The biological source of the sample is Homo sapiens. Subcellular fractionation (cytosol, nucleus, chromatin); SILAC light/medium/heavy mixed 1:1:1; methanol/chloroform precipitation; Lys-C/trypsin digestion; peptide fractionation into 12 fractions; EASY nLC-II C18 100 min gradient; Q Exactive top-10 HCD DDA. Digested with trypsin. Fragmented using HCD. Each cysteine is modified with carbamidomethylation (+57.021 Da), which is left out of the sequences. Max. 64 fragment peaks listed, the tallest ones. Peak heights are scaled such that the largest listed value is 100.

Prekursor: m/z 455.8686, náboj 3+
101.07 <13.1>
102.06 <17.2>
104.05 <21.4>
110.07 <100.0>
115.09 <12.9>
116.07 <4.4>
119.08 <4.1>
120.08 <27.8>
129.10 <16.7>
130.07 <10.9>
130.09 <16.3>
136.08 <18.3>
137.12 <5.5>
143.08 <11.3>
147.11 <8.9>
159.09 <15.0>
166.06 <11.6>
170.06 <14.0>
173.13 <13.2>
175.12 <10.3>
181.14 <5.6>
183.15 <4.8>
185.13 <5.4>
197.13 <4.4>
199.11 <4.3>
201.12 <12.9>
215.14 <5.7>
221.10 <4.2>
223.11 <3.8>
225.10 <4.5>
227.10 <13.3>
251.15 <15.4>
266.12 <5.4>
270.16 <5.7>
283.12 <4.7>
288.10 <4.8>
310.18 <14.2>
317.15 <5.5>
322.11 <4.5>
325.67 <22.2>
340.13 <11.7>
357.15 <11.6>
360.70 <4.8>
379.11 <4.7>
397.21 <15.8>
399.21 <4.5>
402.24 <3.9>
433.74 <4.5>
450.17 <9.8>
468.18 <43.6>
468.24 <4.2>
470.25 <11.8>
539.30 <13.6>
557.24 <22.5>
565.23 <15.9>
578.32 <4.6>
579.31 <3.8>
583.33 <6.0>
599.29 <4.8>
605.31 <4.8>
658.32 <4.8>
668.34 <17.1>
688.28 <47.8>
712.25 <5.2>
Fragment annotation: {"147.11": "y1", "310.18": "y2", "397.21": "y3", "199.11": "y3²⁺", "557.24": "y4", "688.28": "y5", "340.13": "b3", "468.18": "b4", "565.23": "b5", "283.12": "b5²⁺", "129.10": "y1-H2O", "130.09": "y1-NH3", "322.11": "b3-H2O", "450.17": "b4-H2O", "225.10": "internal SH", "266.12": "internal HQ", "379.11": "internal MCS", "101.07": "Q immonium", "104.05": "M immonium", "110.07": "H immonium", "136.08": "Y immonium"}
Suggested sequence: DSHQPIMCSYK
P(correct): 0.99
Modified residues: only the fixed ones | Monoisotopic mass: 1364.5853 Da | Precursor error: -1.0 ppm | Backbone bonds with an ion: 8 of 10 | From protein: Cytoplasmic phosphatidylinositol transfer protein 1 (PITPNC1, Q9UKF7) | Taxon: Homo sapiens | Order not shown by the fragments: D1-H3